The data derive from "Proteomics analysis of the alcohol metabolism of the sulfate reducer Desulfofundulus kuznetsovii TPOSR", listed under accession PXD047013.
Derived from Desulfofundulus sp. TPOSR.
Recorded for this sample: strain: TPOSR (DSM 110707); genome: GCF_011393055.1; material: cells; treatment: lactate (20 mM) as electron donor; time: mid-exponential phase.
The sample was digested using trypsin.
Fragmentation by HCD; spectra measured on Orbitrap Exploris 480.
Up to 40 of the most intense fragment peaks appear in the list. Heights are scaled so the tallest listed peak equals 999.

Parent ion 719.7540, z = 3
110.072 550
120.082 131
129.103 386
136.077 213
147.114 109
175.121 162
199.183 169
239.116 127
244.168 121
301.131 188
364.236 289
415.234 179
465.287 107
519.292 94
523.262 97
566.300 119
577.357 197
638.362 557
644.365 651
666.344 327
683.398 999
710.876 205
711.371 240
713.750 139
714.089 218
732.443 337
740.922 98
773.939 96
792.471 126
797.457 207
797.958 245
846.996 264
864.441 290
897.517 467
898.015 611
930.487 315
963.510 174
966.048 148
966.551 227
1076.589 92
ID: IIHTVIDPDKIREVIGPGGK 65%; else ILHTVIDPDKIREVIGPGGK 25%
Labelled peaks under the best match:
y1 147.11
y5 415.23
y11++ 577.36
y13++ 683.40
y14++ 740.92
y15++ 797.46
y16++ 847.00
y17++ 897.52
y18++ 966.05
y18+++ 644.37
b3 364.24
b4 465.29
b7 792.47
y1-H2O 129.10
a2 199.18
p-H2O+++ 713.75
p-NH3+++ 714.09
HT internal 239.12
H immonium 110.07
y15++ isotope 797.96
y17++ isotope 898.02
y18++ isotope 966.55